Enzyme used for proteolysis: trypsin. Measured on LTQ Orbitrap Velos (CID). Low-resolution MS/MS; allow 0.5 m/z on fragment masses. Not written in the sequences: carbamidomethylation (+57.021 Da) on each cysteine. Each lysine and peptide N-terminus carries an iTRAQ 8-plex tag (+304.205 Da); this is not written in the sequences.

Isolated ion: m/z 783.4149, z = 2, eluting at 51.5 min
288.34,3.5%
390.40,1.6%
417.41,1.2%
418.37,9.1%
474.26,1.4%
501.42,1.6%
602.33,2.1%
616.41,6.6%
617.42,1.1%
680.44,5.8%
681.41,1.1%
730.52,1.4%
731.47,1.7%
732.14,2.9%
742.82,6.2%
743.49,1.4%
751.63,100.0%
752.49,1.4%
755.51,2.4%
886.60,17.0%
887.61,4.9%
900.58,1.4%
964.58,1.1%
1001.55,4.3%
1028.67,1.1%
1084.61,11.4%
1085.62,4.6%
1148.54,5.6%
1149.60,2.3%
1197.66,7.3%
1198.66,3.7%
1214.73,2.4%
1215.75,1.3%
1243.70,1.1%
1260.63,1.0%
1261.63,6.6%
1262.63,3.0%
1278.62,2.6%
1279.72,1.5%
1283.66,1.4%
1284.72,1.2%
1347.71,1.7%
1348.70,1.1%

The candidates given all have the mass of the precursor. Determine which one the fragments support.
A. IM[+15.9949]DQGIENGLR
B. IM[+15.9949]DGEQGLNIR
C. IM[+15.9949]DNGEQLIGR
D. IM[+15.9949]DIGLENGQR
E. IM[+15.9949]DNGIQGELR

The peptide is IM[+15.9949]DNGIQGELR (E). b and y ions with a match: 8 for A, 8 for B, 6 for C, 7 for D and 12 for E.

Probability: 99%
Assignments: 288.34 y2; 390.40 a1; 418.37 b1; 602.33 y5; 680.44 b3; 681.41 b3 isotope; 755.51 y7-NH3; 886.60 y8; 887.61 y8 isotope; 964.58 b6; 1001.55 y9; 1148.54 y10; 1149.60 b8; 1260.63 b9-H2O; 1261.63 b9-NH3; 1262.63 b9-NH3 isotope; 1278.62 b9; 1279.72 b9 isotope